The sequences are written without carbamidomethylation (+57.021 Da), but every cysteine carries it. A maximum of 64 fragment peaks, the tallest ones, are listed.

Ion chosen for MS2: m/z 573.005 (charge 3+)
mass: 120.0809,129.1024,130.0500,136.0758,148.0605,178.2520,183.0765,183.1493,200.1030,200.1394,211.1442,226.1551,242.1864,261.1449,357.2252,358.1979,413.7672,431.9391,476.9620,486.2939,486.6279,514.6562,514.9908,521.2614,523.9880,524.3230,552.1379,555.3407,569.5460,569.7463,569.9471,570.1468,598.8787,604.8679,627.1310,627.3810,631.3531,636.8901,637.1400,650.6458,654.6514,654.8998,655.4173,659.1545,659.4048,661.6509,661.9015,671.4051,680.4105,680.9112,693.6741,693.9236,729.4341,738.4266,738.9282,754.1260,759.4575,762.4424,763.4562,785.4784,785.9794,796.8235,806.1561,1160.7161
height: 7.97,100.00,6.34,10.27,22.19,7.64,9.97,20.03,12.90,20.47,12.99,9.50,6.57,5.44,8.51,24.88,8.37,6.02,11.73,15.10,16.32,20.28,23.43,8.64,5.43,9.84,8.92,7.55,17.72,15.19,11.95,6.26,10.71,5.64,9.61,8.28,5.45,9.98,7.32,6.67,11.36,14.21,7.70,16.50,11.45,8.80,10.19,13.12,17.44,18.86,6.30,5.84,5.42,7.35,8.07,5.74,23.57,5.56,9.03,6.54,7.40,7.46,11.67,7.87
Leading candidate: AQSKRGILTLKYPIE
Confidence in the match: 0.90
Close rivals: n/a
Modifications: none; Monoisotopic mass: 1715.9934 Da; Explained intensity: 26%; Cleavages seen: 6 of 14; Order taken from the database: A1-Q2, S3-T9, L10-K11
Ions assigned: y1 at 148.0605, y2 at 261.1449, y3 at 358.1979, y4 at 521.2614, y6 at 762.4424, y13++ at 759.4575, b2 at 200.1030, b11++ at 598.8787, b12++ at 680.4105, b14++ at 785.4784, y1-H2O at 130.0500, b2-NH3 at 183.0765, b12-H2O++ at 671.4051, imm Y at 136.0758, b12++ isotope at 680.9112, b14++ isotope at 785.9794

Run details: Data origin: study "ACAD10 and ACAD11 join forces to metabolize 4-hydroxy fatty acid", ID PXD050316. The sample originates from Homo sapiens. Sample details: material: cell lysate affinity pull-down; extract: anti-HA pull-down. Protein cleavage by Glu-C. Data were collected with HCD fragmentation on Orbitrap Fusion Lumos.